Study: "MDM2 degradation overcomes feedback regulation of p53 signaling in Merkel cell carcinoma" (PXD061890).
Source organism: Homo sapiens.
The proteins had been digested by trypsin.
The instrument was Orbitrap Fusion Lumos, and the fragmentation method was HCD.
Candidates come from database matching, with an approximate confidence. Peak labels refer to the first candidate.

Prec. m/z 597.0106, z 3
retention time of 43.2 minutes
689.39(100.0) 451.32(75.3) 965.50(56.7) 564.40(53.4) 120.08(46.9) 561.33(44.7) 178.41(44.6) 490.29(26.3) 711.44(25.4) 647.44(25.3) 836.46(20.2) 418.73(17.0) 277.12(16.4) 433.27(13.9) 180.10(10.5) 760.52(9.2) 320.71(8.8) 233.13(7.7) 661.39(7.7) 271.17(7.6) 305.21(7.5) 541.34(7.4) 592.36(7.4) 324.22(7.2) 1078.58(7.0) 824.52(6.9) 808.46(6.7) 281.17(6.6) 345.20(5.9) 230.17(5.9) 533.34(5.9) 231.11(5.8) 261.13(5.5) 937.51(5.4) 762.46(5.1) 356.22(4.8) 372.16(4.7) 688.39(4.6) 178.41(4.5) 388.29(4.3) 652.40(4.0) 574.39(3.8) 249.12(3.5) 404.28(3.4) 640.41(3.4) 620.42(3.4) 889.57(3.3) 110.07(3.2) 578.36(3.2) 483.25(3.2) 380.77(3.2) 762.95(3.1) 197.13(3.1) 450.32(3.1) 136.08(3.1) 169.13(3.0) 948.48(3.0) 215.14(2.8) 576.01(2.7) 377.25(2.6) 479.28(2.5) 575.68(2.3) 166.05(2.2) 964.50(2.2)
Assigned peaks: 451.32 is y1 +K[TMTpro], 564.40 is y2 +L, 711.44 is y3 +M[Oxidation], 356.22 is y3++, 824.52 is y4 +I, 433.27 is b1 +[TMTpro]-Q, 490.29 is b2 +G, 561.33 is b3 +A, 689.39 is b4 +Q, 836.46 is b5 +F, 965.50 is b6 +E, 1078.58 is b7 +I, 647.44 is y3-CH4SO, 324.22 is y3-CH4SO++, 760.52 is y4-CH4SO, 889.57 is y5-CH4SO, 948.48 is b6-NH3, 533.34 is a3, 661.39 is a4, 808.46 is a5, 937.51 is a6, 575.68 is prec-CH4SO+++, 233.13 is internal IM[Oxidation]-CO, 249.12 is internal FE-CO, 261.13 is internal IM[Oxidation], 277.12 is internal FE, 120.08 is Imm-F, 305.21 is intact tag, 576.01 is prec-CH4SO+++ iso1
Best hit: [TMTpro]-QGAQFEIM[Oxidation]LK[TMTpro] (99%)
Modified residues: a TMTpro tag on the N-terminus, oxidation on M8 and a TMTpro tag on K10
Chemical formula: C68[13C]14H135N15[15N]4O22S
Cleavages seen: 9 of 9
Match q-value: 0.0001
Species: Homo sapiens